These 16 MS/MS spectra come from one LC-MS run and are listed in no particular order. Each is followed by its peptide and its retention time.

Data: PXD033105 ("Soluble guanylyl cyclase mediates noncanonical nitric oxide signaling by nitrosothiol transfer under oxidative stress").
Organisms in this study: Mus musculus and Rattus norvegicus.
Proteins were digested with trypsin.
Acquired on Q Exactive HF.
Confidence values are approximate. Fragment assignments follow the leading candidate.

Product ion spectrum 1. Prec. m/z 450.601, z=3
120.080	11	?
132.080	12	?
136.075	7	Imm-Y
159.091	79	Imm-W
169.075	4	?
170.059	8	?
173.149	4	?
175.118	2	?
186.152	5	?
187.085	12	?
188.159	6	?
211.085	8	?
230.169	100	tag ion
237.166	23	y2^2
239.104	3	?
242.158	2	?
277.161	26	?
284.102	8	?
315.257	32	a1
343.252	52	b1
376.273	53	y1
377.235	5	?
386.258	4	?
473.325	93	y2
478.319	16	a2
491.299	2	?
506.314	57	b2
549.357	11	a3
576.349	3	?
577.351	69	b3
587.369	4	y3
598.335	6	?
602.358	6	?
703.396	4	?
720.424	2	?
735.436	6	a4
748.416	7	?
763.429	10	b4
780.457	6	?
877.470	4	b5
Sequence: (tmt)-LYAWNPK(tmt) [near certain]
tR = 148.1 min

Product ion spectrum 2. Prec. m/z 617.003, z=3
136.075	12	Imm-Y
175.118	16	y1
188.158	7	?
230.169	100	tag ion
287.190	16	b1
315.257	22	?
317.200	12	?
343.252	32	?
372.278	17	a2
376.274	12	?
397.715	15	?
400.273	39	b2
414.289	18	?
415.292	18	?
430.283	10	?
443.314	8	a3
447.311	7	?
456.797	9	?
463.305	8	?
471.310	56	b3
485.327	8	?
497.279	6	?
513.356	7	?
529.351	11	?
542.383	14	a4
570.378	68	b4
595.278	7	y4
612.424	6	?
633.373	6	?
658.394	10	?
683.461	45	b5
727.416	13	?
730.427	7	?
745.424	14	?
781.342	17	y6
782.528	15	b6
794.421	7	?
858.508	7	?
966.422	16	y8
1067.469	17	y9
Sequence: (tmt)-GIAVIVTGQGEQYER [near certain]
tR = 142.1 min

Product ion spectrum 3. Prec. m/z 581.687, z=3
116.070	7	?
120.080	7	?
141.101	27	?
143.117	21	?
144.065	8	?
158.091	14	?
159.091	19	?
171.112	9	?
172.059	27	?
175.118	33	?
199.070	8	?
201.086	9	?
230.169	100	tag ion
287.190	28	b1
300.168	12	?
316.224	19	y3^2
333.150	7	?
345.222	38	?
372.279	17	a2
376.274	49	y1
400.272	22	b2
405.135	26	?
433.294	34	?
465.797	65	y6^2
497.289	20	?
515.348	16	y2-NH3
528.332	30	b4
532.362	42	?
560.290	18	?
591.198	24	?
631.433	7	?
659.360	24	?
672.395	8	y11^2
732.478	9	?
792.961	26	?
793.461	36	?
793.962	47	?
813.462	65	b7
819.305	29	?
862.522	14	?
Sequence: (tmt)-GIAGLGDVAEVRK(tmt) [near certain]
tR = 131.6 min

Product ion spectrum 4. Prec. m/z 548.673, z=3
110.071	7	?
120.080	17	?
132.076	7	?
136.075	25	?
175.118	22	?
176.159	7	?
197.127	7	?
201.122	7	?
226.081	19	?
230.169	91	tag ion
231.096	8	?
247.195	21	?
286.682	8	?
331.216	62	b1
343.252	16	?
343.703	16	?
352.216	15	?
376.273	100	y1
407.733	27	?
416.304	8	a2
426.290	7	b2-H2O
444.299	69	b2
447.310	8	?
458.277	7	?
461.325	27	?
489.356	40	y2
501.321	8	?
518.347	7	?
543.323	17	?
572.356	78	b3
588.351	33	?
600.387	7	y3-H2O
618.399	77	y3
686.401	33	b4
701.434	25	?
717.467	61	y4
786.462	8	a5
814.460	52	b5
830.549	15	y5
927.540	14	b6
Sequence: (tmt)-TLQNQLVELK(tmt) [near certain]
tR = 152.7 min

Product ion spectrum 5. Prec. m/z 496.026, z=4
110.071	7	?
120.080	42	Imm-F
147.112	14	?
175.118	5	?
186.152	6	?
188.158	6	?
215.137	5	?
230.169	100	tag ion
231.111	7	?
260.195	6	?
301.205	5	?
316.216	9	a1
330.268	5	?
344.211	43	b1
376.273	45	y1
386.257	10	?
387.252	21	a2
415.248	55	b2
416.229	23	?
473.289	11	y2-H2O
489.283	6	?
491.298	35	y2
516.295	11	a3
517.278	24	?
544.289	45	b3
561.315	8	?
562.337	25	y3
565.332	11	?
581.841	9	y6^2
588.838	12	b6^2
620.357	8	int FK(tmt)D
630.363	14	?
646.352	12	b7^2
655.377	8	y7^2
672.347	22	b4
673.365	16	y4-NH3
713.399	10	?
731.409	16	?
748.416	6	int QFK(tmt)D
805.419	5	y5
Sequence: (tmt)-NAEQFK(tmt)DQADK(tmt) [near certain]
tR = 94.2 min

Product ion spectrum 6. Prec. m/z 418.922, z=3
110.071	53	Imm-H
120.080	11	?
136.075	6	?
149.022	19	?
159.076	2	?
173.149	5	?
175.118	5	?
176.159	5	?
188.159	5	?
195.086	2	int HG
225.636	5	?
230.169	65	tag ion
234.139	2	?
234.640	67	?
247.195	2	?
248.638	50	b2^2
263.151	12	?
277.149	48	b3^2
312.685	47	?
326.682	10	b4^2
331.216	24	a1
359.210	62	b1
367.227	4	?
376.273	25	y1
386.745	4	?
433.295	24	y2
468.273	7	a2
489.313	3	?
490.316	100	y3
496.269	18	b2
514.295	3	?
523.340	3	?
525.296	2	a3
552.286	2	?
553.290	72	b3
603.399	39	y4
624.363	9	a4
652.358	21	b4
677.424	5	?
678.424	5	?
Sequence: (tmt)-EHGVLGGK(tmt) [near certain]
tR = 66.2 min

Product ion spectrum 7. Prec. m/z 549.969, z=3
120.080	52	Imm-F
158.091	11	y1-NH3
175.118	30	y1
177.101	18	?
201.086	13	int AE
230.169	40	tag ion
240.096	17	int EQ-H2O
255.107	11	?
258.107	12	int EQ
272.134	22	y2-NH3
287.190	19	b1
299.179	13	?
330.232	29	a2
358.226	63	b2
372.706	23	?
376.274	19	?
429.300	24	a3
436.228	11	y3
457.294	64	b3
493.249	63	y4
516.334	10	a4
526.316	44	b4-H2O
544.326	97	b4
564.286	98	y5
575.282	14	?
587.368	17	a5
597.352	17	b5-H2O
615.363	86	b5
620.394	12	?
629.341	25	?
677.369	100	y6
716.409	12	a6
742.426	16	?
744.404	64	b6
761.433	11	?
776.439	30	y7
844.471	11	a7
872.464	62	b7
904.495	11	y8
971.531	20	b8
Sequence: (tmt)-GAVSAEQVIAGFNR [near certain]
tR = 158.8 min

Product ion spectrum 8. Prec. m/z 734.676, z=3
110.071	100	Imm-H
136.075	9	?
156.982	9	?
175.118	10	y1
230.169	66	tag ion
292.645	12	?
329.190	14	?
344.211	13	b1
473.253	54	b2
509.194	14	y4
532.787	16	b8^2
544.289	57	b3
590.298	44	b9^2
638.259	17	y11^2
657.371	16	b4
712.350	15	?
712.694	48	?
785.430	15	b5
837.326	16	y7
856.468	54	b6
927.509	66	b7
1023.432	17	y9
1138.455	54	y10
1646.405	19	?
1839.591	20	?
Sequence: (tmt)-NEAIQAAHDSVAQEGQC(mmts)R [near certain]
tR = 91.4 min

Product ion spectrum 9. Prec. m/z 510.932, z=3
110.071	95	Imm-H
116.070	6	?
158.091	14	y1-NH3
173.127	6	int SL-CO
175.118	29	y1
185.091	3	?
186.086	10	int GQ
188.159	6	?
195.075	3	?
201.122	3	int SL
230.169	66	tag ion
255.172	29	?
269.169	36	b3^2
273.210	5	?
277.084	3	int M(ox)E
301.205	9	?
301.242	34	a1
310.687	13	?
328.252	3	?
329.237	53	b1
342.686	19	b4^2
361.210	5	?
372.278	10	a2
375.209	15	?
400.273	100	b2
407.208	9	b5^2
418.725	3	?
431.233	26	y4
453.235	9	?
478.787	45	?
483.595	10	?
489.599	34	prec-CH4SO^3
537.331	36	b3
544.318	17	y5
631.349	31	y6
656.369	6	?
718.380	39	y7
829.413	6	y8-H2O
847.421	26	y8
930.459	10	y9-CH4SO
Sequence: (tmt)-VAHM(ox)ESSLGQAR [near certain]
tR = 48.4 min

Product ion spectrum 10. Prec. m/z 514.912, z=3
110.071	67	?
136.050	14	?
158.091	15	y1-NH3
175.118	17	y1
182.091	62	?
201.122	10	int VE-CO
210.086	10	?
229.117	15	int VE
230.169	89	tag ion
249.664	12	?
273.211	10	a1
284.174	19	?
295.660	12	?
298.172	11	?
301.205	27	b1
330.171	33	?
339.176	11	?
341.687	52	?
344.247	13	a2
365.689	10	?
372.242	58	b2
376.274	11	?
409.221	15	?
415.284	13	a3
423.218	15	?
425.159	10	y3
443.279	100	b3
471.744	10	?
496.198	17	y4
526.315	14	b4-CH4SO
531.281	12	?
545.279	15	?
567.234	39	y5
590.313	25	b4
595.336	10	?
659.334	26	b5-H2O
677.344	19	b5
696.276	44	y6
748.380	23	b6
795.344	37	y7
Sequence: (tmt)-AAAM(ox)SAVEAATC(mmts)R [near certain]
tR = 113.3 min

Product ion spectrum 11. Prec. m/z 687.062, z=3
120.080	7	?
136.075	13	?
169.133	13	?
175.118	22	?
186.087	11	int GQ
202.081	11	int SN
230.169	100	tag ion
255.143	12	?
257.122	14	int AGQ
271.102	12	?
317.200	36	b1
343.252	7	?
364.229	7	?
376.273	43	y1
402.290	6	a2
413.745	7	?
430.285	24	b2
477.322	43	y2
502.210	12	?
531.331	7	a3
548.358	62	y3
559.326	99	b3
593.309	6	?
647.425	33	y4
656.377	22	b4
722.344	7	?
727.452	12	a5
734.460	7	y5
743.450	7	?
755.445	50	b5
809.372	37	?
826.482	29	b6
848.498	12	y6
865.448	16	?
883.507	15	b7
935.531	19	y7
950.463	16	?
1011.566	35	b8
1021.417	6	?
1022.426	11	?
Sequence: (tmt)-SLEPVAGQLSNSVATK(tmt) [near certain]
tR = 147.4 min

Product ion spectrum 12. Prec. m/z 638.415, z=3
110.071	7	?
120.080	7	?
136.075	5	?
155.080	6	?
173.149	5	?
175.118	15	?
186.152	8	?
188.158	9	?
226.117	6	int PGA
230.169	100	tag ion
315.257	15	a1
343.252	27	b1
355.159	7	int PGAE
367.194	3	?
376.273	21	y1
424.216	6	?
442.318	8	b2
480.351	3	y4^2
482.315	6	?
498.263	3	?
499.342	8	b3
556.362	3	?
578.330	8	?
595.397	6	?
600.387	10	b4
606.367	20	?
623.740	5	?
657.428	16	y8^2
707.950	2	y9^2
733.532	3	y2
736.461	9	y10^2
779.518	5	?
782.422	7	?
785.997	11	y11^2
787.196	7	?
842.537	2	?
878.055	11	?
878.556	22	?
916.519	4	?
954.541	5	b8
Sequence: (tmt)-LVGTPGAELLK(tmt)K(tmt) [near certain]
tR = 149.2 min

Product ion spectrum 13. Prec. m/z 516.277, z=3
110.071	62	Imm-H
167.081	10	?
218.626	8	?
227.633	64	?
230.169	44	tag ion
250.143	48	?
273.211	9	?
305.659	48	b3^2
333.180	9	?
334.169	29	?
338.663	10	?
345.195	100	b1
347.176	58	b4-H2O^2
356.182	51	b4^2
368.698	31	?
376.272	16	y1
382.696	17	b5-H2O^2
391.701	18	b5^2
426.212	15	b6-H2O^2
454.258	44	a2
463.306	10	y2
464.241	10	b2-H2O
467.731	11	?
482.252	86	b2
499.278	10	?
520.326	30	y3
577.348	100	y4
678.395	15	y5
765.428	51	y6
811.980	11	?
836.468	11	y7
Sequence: (tmt)-DHQTASTGGSK(tmt) [near certain]
tR = 30.1 min

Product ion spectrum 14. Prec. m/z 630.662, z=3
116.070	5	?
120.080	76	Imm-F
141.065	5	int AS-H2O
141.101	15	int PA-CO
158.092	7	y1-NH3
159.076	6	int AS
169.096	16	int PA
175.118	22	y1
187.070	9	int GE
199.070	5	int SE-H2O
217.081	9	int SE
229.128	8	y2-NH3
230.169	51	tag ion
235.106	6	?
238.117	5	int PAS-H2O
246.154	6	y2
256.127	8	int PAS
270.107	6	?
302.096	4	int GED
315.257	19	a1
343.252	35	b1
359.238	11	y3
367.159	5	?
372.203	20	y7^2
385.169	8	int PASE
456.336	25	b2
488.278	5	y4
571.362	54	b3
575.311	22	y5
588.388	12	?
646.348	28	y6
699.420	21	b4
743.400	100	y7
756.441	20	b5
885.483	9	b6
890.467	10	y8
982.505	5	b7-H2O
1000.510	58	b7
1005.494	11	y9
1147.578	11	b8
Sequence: (tmt)-ILDQGEDFPASELAR [near certain]
tR = 165.6 min

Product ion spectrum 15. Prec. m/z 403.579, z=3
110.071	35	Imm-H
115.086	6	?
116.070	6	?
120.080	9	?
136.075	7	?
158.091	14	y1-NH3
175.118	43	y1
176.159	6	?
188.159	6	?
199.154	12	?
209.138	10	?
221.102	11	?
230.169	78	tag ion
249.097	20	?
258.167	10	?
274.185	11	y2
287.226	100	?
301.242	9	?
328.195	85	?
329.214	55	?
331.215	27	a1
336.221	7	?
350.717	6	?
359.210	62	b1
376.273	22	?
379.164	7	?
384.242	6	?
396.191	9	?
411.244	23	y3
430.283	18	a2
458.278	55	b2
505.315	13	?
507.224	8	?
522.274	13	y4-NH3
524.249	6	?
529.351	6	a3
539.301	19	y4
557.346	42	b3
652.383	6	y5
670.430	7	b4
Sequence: (tmt)-EVVLQHVR [near certain]
tR = 73.4 min

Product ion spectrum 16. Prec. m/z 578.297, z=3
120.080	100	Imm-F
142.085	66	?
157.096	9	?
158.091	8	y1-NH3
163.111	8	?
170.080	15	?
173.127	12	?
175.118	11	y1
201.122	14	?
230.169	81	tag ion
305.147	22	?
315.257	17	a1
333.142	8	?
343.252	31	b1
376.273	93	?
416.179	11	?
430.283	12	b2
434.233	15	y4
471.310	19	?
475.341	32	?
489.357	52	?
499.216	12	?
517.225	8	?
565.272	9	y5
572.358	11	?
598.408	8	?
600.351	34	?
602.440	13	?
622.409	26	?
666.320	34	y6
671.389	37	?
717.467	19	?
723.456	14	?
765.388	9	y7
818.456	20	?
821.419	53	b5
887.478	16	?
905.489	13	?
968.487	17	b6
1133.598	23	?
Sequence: (tmt)-LSFEDFVTMTASR [near certain]
tR = 170.9 min